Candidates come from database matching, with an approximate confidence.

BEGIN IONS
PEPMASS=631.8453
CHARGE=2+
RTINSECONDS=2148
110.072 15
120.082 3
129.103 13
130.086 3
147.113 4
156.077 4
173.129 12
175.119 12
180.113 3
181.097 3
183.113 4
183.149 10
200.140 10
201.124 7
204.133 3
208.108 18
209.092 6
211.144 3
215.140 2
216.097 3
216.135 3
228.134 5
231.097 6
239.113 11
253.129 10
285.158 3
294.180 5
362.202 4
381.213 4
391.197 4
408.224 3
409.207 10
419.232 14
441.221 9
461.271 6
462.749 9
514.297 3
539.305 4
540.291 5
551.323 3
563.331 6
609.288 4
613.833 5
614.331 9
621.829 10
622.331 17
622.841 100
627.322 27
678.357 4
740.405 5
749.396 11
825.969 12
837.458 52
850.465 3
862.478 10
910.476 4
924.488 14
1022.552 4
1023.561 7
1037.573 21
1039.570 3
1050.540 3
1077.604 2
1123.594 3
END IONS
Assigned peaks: 622.841 precursor-H2O^2; 837.458 y7; 627.322 y5; 1037.573 y9; 208.108 b2-H2O; 110.072 imm. H; 924.488 y8; 419.232 y7^2; 175.119 y1; 173.129 internal-LS-CO; 409.207 b4-NH3; 183.149 internal-PL-CO; 441.221 y3; 462.749 y8^2; 201.124 internal-LS; 209.092 b2-NH3; 540.291 y4; 740.405 y6; 183.113 internal-LS-H2O; 408.224 b4-H2O; 211.144 internal-PL
Best candidate: QPLSPISVHER
Confidence: high
Modified residues: none
Matched intensity: 60%
Protein's organism: Homo sapiens
Order not fixed by the main ion series: Q1-P2, H9-E10

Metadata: The sample comes from Homo sapiens. Fragmentation by HCD.